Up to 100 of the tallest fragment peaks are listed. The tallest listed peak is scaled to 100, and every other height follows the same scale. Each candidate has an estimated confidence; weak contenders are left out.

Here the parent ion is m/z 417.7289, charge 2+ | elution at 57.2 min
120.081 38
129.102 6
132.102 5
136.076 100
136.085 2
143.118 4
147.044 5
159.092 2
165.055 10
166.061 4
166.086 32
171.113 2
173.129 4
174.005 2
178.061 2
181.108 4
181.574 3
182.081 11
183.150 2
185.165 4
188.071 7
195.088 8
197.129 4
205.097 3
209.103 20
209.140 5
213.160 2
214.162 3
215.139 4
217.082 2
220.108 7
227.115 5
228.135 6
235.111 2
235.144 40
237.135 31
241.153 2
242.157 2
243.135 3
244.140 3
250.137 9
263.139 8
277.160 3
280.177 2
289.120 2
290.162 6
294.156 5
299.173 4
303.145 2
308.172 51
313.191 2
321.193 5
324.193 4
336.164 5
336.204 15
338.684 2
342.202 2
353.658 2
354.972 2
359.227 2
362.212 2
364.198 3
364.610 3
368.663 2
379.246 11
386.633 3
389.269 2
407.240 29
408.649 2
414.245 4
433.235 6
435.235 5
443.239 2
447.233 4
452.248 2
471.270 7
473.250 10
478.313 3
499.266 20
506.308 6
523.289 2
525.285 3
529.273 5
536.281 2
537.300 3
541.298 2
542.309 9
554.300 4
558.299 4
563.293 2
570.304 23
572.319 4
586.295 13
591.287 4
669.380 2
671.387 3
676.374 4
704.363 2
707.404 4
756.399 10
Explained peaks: 120.081 = Imm-F, 136.076 = Imm-Y, 166.086 = y1, 235.144 = a2, 250.137 = b4++, 263.139 = b2, 308.172 = int. VHA, 336.204 = int. VVH, 362.212 = b3, 407.240 = int. VVHA, 471.270 = a4, 473.250 = y4, 499.266 = b4, 542.309 = a5, 570.304 = b5, 572.319 = y5, 671.387 = y6
Best match: YVVHAVF
Posterior probability: 99%
PTMs: none
Theoretical neutral mass: 833.4436 Da
Mass error: -0.4 ppm
Explained intensity: 52%
Organism: Homo sapiens
Measured neutral mass: 833.443 Da
Order not fixed by the main ion series: none

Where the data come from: The origin of the sample is Homo sapiens. For digestion, chymotrypsin was used. Mass spectrometer: Orbitrap Eclipse. Fragmentation method: HCD.